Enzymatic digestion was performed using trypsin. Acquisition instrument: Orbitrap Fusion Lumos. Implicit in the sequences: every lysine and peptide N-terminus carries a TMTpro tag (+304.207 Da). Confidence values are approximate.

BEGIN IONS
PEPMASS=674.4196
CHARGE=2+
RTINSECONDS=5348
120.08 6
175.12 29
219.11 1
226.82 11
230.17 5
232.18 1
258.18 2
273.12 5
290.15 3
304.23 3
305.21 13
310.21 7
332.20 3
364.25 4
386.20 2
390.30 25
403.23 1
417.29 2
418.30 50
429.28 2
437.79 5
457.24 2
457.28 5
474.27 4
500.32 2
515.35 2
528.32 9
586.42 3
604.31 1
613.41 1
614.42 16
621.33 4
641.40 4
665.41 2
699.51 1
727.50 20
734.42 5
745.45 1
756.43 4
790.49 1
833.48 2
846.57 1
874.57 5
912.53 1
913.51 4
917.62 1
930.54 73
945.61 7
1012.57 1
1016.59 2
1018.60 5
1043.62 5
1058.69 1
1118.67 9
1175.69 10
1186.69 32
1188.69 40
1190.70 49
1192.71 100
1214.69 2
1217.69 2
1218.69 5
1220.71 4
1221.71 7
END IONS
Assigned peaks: 120.08 is imm. F, 175.12 is y(1), 219.11 is int. FA, 273.12 is y(2)-NH3, 290.15 is y(2), 305.21 is whole tag, 310.21 is int. PVL, 332.20 is int. LFA, 386.20 is y(3)-NH3, 390.30 is a(1), 403.23 is y(3), 418.30 is b(1), 457.24 is y(4)-NH3, 457.28 is int. PVLF, 474.27 is y(4), 515.35 is b(2), 528.32 is int. PVLFA, 586.42 is a(3), 604.31 is y(5)-NH3, 614.42 is b(3), 621.33 is y(5), 641.40 is int. PVLFAI, 665.41 is prec-H2O++, 699.51 is a(4), 727.50 is b(4), 734.42 is y(6), 833.48 is y(7), 846.57 is a(5), 874.57 is b(5), 912.53 is y(8)-H2O, 913.51 is y(8)-NH3, 917.62 is a(6), 930.54 is y(8), 945.61 is b(6), 1058.69 is b(7)
Hits:
#1 LPVLFAIDR - secure, 99%
Molecular formula: C58[13C]7H107N13[15N]2O15; Calculated mass: 1346.8247 Da; Error: -0.0 ppm; Share of listed intensity explained: 50%; Bonds covered: 8 of 8